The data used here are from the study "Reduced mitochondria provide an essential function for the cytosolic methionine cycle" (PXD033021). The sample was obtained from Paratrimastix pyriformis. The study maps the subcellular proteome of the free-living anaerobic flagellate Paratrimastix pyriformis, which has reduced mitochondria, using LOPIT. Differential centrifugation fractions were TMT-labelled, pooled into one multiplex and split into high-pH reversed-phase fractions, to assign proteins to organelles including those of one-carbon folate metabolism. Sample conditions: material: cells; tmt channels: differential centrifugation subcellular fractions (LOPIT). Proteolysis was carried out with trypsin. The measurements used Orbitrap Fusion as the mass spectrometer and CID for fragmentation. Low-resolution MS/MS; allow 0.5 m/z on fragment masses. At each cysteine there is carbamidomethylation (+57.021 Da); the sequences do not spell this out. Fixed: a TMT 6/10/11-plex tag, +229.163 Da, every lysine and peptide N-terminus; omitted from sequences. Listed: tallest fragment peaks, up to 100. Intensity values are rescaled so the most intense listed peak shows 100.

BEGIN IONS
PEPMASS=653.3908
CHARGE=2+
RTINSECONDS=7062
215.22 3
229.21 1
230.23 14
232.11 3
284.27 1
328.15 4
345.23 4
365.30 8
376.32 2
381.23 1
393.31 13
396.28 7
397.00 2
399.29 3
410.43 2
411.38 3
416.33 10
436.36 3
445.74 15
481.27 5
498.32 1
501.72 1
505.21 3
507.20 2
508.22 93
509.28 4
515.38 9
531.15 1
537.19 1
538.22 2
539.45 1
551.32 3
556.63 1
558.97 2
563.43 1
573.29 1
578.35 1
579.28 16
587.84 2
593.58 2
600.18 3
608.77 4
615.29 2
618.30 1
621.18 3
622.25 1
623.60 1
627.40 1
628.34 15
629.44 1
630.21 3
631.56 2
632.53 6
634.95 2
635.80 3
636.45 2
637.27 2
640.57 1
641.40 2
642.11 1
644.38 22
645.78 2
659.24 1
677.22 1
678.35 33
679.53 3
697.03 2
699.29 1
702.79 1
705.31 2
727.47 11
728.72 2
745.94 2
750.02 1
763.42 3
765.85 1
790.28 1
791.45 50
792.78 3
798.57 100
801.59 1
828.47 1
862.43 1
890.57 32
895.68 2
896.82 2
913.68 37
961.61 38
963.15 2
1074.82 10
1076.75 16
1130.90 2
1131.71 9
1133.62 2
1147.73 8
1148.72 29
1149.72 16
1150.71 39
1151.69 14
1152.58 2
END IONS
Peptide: LADVYVAIGR
Probability correct: 0.99
Calculated monoisotopic mass: 1304.7655 Da
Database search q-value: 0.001
Source protein: Multidrug resistance-associated protein (PAPYR_4396, A0ABQ8UQM7)
Position in protein: 364-373
Observed mass: 1304.767 Da
Residues whose order the peaks leave open: L1-V4
Labelled peaks: y2 at 232.11 | y3 at 345.23 | y4 at 416.33 | y5 at 515.38 | y6 at 678.35 | b4 at 628.34 | b5 at 791.45 | b6 at 890.57 | b7 at 961.61 | b8 at 1074.82 | b9 at 1131.71 | y2-17 at 215.22 | y3-17 at 328.15 | y4-17 at 399.29 | b2-18 at 396.28 | precursor-18^2 at 644.38 | b4 iso1 at 629.44 | y6 iso1 at 679.53